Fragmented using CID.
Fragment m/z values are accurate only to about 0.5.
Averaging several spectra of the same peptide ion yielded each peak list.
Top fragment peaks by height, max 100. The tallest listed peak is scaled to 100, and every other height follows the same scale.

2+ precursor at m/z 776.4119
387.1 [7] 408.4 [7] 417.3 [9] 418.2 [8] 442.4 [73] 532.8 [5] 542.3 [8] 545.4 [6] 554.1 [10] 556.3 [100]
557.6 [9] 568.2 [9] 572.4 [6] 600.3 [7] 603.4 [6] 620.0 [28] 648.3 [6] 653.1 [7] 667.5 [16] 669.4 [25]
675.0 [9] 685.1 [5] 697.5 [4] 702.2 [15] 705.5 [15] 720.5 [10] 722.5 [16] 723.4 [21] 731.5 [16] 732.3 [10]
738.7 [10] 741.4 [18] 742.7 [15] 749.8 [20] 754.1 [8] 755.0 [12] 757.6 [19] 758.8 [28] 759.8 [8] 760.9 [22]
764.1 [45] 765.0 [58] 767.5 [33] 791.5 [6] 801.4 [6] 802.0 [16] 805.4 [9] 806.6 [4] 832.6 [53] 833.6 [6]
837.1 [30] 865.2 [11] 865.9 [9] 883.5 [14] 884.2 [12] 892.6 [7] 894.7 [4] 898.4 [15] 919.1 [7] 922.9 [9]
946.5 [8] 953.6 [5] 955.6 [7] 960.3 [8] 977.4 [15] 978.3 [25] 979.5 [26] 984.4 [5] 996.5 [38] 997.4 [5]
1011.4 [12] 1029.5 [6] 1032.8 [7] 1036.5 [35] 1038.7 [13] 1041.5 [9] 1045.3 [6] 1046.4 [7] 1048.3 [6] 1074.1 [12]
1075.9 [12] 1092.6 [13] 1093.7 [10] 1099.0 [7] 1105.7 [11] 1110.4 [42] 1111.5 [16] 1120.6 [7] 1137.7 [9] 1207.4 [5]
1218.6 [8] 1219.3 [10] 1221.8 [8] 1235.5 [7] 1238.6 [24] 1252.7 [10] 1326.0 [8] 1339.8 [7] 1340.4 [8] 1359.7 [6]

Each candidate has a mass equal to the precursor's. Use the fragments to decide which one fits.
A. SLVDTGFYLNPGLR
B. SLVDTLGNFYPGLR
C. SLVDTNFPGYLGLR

Answer: A

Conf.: confident
Peaks accounted for: 442.4 y4; 556.3 y5; 669.4 y6; 832.6 y7; 979.5 y8; 1036.5 y9; 1137.7 y10; 1252.7 y11; 883.5 b8; 996.5 b9; 1110.4 b10; 1120.6 y10-NH3; 1235.5 y11-NH3; 1092.6 b10-H2O; 1359.7 b13-H2O; 545.4 a6; 767.5 prec-H2O^2; 833.6 y7 iso1; 997.4 b9 iso1; 1093.7 b10-H2O iso1; 1111.5 b10 iso1